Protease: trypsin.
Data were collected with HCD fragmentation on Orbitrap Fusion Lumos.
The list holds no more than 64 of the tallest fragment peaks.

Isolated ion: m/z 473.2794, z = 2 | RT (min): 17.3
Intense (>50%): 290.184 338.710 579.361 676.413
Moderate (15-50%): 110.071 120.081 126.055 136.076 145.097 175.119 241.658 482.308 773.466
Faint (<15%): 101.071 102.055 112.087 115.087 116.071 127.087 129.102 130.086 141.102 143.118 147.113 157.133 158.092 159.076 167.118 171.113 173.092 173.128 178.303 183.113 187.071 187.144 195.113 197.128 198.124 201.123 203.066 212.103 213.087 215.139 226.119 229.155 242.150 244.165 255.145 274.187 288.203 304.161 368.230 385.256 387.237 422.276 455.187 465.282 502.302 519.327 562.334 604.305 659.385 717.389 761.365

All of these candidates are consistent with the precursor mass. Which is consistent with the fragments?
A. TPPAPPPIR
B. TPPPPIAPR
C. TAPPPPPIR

Candidate C: TAPPPPPIR. Compare the matched b and y ions: 7 for A, 1 for B and 12 for C.

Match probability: 99%
Peak assignments: y5+ (579.361), y6+ (676.413), y6++ (338.710), y5++ (290.184), y4+ (482.308), y1+ (175.119), y4++ (241.658), y7+ (773.466), a2+ (145.097), int(PP) (195.113), y3+ (385.256), int(PP-CO) (167.118), y7++ (387.237), y4-NH3+ (465.282), y5-NH3+ (562.334), y1-NH3+ (158.092), b2+ (173.092), y6-NH3+ (659.385), y2+ (288.203), imm. R-NH3 (112.087), y3-NH3+ (368.230), int(PPPPI) (502.302), a3+ (242.150)